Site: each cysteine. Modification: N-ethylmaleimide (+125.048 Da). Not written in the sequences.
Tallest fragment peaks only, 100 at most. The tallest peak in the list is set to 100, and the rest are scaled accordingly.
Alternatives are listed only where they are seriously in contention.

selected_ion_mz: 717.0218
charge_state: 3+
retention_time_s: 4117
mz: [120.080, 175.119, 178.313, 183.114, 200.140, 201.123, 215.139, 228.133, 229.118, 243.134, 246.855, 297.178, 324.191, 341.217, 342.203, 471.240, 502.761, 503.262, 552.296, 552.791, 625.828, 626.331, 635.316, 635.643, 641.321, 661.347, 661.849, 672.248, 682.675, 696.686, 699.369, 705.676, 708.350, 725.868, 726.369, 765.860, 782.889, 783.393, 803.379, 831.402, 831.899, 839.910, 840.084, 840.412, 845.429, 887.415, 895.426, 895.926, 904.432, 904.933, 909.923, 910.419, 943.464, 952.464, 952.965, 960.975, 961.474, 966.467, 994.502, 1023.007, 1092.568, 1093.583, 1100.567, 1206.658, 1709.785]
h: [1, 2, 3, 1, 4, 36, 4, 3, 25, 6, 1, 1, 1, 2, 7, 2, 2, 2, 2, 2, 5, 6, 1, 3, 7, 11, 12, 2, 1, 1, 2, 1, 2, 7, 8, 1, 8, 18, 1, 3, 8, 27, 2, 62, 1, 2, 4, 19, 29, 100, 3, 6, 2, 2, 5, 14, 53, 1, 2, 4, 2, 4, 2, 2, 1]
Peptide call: DLLENNEAFVAASVESERR - confident
Matched intensity: 41% | Cleavages seen: 10 of 18 | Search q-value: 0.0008 | Observed mass: 2148.044 Da
Labelled peaks: immonium F 120.080, y1 175.119, a2 201.123, b2 229.118, b3-H2O 324.191, b3 342.203, b4 471.240, y9²⁺ 502.761, y9²⁺+i 503.262, y10²⁺ 552.296, y11²⁺ 625.828, y11²⁺+i 626.331, y12²⁺ 661.347, y12²⁺+i 661.849, y13²⁺ 725.868, y13²⁺+i 726.369, y14²⁺ 782.889, y15-NH3²⁺ 831.402, y15²⁺ 839.910, y16-H2O²⁺ 895.426, y16-NH3²⁺ 895.926, y16²⁺ 904.432, y17-NH3²⁺ 952.464, y17²⁺ 960.975

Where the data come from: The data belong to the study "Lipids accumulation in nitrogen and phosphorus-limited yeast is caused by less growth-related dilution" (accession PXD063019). Species listed for the study: Yarrowia lipolytica and Rhodotorula toruloides. The sample: strain: IFO0880; material: cells; method: label-free data-dependent acquisition, Orbitrap Fusion Lumos. Proteins were cut into peptides with trypsin. Dissociation method: HCD.